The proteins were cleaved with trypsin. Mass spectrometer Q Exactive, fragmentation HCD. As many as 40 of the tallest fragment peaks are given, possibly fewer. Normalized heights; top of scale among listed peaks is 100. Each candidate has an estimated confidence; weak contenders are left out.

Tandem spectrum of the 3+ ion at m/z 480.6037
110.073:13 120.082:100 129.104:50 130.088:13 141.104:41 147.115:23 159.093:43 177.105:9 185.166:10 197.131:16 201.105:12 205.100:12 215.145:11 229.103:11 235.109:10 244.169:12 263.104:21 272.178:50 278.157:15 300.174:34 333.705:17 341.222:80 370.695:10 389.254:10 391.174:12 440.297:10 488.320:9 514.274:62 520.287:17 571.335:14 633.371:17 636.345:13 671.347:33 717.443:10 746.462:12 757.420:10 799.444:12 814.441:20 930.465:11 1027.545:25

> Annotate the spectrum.
147.115,y1 +K
671.347,y5
799.444,y6 +K
1027.545,y8 +PM
514.274,y8^2
300.174,b2 +IW
129.104,y1-H2O
130.088,y1-NH3
272.178,a2
159.093,imm(W)

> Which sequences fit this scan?
IWIPMKPYYTK (prob. 0.99)

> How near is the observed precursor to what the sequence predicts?
The m/z should be 480.5967 in theory, so the error is +14.6 ppm.

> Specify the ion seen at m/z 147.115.
Identity of m/z 147.115: y1 - the last residue (K), charge 1+.

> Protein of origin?
ATP synthase F(0) complex subunit j, mitochondrial (ATP5MJ, P56378), residues 9 to 19.